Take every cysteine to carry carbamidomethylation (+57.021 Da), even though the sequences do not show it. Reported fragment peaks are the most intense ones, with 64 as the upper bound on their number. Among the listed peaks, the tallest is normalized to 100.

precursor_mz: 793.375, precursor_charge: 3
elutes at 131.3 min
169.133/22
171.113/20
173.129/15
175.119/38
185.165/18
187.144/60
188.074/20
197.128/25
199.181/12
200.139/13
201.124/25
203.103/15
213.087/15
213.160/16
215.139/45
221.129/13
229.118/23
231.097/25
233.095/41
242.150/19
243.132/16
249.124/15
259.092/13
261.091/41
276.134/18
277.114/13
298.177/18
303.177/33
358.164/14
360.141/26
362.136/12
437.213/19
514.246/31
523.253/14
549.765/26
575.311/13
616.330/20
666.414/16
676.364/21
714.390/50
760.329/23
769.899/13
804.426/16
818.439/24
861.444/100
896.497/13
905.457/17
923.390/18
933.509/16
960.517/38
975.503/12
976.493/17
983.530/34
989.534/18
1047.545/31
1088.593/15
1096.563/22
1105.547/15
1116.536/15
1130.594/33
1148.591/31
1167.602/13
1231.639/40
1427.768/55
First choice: METEEMAEPVTFSTEHLLQR [very high, 99%]
Molecular formula: C101H160N26O36S2
Matched intensity: 31%
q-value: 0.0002
From protein: COP9 signalosome complex subunit 6 (csn-6, Q95PZ0)
Protein positions: 65-84
Observed mass: 2377.103 Da
What each peak is:
* 175.119 = y1
* 233.095 = a2
* 261.091 = b2
* 298.177 = int. PVT
* 303.177 = y2
* 360.141 = int. ETE
* 362.136 = b3
* 616.330 = y10(2+)
* 666.414 = y5
* 714.390 = y12(2+)
* 769.899 = y13-H2O(2+)
* 896.497 = y7
* 983.530 = y8
* 1130.594 = y9
* 1231.639 = y10
* 1427.768 = y12

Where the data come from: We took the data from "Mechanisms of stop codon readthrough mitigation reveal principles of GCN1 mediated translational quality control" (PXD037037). The study's record names Caenorhabditis elegans and Homo sapiens. For digestion, trypsin was used. Fragment spectra were generated by HCD and measured on Q Exactive HF.